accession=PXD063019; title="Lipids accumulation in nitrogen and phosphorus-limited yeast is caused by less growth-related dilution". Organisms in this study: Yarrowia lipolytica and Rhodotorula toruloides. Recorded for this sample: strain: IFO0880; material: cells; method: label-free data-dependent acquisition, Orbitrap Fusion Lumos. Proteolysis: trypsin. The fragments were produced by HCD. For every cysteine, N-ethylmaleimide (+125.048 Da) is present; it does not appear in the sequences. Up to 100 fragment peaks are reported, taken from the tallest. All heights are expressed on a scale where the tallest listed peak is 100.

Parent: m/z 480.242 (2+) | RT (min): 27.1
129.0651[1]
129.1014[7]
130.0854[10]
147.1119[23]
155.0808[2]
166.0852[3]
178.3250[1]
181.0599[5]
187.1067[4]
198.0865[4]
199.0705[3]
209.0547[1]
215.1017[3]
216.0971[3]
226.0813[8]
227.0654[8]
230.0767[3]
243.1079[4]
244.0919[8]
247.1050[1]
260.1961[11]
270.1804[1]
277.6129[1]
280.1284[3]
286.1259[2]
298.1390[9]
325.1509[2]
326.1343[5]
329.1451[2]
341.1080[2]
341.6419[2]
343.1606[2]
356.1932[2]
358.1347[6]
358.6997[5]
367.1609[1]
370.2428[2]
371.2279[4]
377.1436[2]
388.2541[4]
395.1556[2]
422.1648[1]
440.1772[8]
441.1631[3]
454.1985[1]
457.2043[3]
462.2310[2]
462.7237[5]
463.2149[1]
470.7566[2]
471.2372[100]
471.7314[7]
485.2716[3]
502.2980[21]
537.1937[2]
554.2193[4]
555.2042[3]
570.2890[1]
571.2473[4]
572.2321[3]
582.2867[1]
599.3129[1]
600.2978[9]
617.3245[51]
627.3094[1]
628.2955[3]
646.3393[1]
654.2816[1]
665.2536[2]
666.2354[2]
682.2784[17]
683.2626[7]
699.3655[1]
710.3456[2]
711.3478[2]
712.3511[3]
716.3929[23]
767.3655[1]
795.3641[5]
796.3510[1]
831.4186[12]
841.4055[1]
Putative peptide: QDVDNQIK (0.99)
Modifications: none; Elemental formula: C39H66N12O16; Monoisotopic mass: 958.4720 Da; Matched intensity: 82%; Precursor neutral mass: 958.469 Da; Peptide ends: one end was not made by the enzyme; Residues the ladder does not order: none
Assignments: 147.1119 (y1), 260.1961 (y2), 388.2541 (y3), 502.2980 (y4), 617.3245 (y5), 716.3929 (y6), 358.6997 (y6++), 831.4186 (y7), 244.0919 (b2), 343.1606 (b3), 572.2321 (b5), 129.1014 (y1-H2O), 130.0854 (y1-NH3), 370.2428 (y3-H2O), 371.2279 (y3-NH3), 485.2716 (y4-NH3), 599.3129 (y5-H2O), 600.2978 (y5-NH3), 699.3655 (y6-NH3), 226.0813 (b2-H2O), 227.0654 (b2-NH3), 325.1509 (b3-H2O), 326.1343 (b3-NH3), 440.1772 (b4-H2O), 441.1631 (b4-NH3), 554.2193 (b5-H2O), 555.2042 (b5-NH3), 682.2784 (b6-H2O), 683.2626 (b6-NH3), 795.3641 (b7-H2O), 796.3510 (b7-NH3), 216.0971 (a2), 471.2372 (prec-H2O++), 471.7314 (prec-NH3++), 187.1067 (int(DV-CO)), 215.1017 (int(DV)), 230.0767 (int(DN)), 243.1079 (int(NQ)), 329.1451 (int(VDN)), 356.1932 (int(NQI)), 358.1347 (int(DNQ)), 457.2043 (int(VDNQ))